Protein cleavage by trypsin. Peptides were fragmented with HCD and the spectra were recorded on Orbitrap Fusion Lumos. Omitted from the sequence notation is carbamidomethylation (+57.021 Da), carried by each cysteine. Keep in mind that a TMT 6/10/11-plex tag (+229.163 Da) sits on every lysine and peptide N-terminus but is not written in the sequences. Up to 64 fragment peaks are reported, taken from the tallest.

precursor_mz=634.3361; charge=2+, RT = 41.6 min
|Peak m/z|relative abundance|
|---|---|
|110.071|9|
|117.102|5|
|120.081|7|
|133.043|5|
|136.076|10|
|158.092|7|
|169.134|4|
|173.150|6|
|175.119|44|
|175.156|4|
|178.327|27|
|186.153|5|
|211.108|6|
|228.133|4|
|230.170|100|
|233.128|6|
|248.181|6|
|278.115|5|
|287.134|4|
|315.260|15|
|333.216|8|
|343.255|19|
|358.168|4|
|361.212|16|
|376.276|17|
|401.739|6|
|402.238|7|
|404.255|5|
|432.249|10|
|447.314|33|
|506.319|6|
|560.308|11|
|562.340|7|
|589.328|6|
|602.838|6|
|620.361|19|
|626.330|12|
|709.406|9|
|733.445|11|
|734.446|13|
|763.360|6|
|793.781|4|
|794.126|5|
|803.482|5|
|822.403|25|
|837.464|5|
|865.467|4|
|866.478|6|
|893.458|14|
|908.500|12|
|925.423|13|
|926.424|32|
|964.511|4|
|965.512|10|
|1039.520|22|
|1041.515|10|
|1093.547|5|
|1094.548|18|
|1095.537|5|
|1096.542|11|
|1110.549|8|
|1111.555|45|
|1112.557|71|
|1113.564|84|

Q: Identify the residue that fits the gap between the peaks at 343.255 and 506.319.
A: gap=163.064; residue=tyrosine (Y); residue mass=163.063

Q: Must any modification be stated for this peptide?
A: No reportable modification.

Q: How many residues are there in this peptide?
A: 8 residues long.

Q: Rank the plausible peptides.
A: IYNLCAER
Confidence in the match: 0.99

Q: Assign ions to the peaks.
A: y1 (175.119), y7 (925.423), b1 (343.255), b2 (506.319), b3 (620.361), b4 (733.445), b6 (964.511), b7 (1093.547), y1-NH3 (158.092), y2-NH3 (287.134), a1 (315.260), imm C(cam) (133.043), imm Y (136.076), whole tag (230.170)
Apparently also in the isolation window: MAQFDAK (2+, m/z 634.86): y1 (376.276), b2 (432.249), y2 (447.314), b3 (560.308), y3 (562.340), y4 (709.406), b5 (822.403), y5 (837.464), y6 (908.500)